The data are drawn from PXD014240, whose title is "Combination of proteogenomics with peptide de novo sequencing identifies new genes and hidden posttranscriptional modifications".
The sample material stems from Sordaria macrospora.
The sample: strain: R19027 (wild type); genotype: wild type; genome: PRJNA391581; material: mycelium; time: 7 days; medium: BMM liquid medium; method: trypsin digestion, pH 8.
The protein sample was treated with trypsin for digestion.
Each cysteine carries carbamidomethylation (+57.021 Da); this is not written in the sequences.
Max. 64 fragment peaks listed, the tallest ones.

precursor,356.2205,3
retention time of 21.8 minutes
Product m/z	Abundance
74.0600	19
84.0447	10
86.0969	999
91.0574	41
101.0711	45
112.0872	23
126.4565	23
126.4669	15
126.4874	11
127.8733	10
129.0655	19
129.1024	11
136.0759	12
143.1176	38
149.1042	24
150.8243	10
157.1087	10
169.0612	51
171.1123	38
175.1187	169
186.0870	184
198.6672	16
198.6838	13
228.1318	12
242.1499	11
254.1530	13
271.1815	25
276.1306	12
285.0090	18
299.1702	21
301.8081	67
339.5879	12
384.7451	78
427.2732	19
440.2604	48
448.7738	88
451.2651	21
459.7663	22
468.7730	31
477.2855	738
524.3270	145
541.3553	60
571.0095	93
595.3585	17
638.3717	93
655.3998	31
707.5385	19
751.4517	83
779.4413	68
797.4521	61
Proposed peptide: IGQLNPLRR [0.99]
Chemical formula: C46H83N17O12 | Precursor error: -1.0 ppm | Share of listed intensity explained: 81% | Bond coverage: 6 of 8 | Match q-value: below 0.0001 | Source protein: Uncharacterized protein (SMACR_04100, A0A8S8ZIG9) | Protein positions: 255-263 | Taxon: Sordaria macrospora | Neutral mass: 1065.640 Da | Order not shown by the fragments: P6-R8
Annotation:
* 175.12 = y1
* 541.36 = y4
* 271.18 = y4(2+)
* 655.40 = y5
* 384.75 = y6(2+)
* 448.77 = y7(2+)
* 477.29 = y8(2+)
* 171.11 = b2
* 299.17 = b3
* 157.11 = y1-H2O
* 427.27 = y3-NH3
* 524.33 = y4-NH3
* 638.37 = y5-NH3
* 751.45 = y6-NH3
* 440.26 = y7-NH3(2+)
* 468.77 = y8-NH3(2+)
* 143.12 = a2
* 186.09 = internal GQ
* 228.13 = internal LN
* 242.15 = internal QL
* 84.04 = Q-NH3 immonium
* 86.10 = L/I immonium
* 101.07 = Q immonium
* 112.09 = R-NH3 immonium